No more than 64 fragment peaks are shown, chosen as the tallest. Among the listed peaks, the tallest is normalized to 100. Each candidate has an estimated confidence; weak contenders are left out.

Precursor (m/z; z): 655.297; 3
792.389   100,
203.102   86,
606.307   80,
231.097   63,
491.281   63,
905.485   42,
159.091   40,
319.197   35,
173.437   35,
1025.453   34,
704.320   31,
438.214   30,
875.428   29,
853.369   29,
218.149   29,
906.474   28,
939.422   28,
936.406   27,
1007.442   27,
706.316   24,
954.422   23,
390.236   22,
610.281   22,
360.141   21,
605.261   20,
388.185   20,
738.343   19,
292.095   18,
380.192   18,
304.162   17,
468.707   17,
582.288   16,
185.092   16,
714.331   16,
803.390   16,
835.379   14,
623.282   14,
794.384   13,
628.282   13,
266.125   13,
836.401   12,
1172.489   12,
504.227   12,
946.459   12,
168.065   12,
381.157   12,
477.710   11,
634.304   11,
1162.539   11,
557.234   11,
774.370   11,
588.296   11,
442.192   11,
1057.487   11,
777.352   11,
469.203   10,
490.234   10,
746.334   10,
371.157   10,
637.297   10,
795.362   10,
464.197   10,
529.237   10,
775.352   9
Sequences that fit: {"TEELHQDTAM[Oxidation]WDTATAK": "99%"}
Elemental formula: C82H126N22O32S; Theoretical neutral mass: 1962.8629 Da; Bond coverage: 14 of 16; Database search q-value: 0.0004; Protein match: D-galactose/methyl-galactoside binding periplasmic protein MglB (mglB, D5RD12); Species: Fusobacterium nucleatum
Matched peaks: 218.15 [y2], 319.20 [y3], 390.24 [y4], 491.28 [y5], 606.31 [y6], 792.39 [y7], 939.42 [y8], 746.33 [y13++], 231.10 [b2], 360.14 [b3], 610.28 [b5], 738.34 [b6], 853.37 [b7], 954.42 [b8], 477.71 [b8++], 1025.45 [b9], 1172.49 [b10], 588.30 [y6-H2O], 774.37 [y7-H2O], 775.35 [y7-NH3], 388.19 [y7-NH3++], 875.43 [y8-CH4SO], 946.46 [y9-CH4SO], 1162.54 [y11-CH4SO], 605.26 [y11-NH3++], 714.33 [y13-CH4SO++], 936.41 [b8-H2O], 468.71 [b8-H2O++], 469.20 [b8-NH3++], 1007.44 [b9-H2O], 504.23 [b9-H2O++], 203.10 [a2], 582.29 [a5], 266.13 [int. HQ], 380.19 [int. ELH], 159.09 [imm. W]

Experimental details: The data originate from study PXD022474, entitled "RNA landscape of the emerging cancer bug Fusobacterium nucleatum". Species sampled: Fusobacterium nucleatum subsp. nucleatum ATCC 23726. Proteolysis: trypsin. Spectra were recorded on Orbitrap Fusion using HCD fragmentation.